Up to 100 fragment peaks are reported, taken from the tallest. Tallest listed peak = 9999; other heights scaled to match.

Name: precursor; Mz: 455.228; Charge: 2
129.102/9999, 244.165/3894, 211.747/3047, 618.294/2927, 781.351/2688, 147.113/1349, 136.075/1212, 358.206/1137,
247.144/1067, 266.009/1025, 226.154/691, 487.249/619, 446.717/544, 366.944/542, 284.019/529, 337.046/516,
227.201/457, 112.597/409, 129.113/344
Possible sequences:
  KYMENPK 0.99
Monoisotopic mass: 908.4426 Da
Backbone bonds with an ion: 6 of 6
Source protein: DEAD-box ATP-dependent RNA helicase CshB (cshB, P54475)
Location: 200-206
Neutral mass: 908.441 Da
Residues whose order the peaks leave open: none
Fragment annotation:
129.102	y1-H2O
136.075	Imm-Y
147.113	y1
226.154	y2-H2O
244.165	y2
358.206	y3
446.717	precursor-NH3++
487.249	y4
618.294	y5
781.351	y6

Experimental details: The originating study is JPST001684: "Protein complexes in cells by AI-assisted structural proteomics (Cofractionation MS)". The biological source of the sample is Bacillus subtilis subsp. subtilis str. 168. Experimental condition: strain: 168. Proteins were proteolysed with trypsin. Run on Q Exactive.